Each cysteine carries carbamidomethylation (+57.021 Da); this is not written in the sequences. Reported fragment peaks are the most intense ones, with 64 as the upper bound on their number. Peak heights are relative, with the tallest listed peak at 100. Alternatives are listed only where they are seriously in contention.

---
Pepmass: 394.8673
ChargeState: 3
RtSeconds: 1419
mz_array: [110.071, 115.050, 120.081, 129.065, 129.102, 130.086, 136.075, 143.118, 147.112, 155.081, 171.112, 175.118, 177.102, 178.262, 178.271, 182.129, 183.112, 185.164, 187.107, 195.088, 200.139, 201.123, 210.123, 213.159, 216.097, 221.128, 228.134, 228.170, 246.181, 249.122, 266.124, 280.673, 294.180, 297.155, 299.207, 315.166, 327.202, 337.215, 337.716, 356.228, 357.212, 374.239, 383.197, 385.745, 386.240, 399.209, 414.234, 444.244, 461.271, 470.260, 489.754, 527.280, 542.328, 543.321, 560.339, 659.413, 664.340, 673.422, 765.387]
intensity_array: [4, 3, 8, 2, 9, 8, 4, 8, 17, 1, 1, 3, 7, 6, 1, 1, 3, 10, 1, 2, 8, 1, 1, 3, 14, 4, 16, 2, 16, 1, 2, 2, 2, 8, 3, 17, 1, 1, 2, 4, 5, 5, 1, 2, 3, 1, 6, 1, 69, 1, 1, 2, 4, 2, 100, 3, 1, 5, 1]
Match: GFGGVTHGPPEK (high)
Formula: C53H79N15O16 | Mass error: -2.4 ppm | Bonds covered: 7 of 11 | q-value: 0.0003
Explained peaks:
- y1, 147.11
- y3++, 187.11
- y4, 470.26
- y5, 527.28
- y6, 664.34
- y7, 765.39
- y7++, 383.20
- y10++, 489.75
- y1-H2O, 129.10
- y1-NH3, 130.09
- a2, 177.10
- immonium H, 110.07
- immonium F, 120.08

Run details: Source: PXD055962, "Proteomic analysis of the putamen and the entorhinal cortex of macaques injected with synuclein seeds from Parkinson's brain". Conditions of this sample: organism: Papio (baboon). The enzyme used for digestion was trypsin. For these measurements the instrument was Orbitrap Fusion Lumos and fragmentation was done by HCD.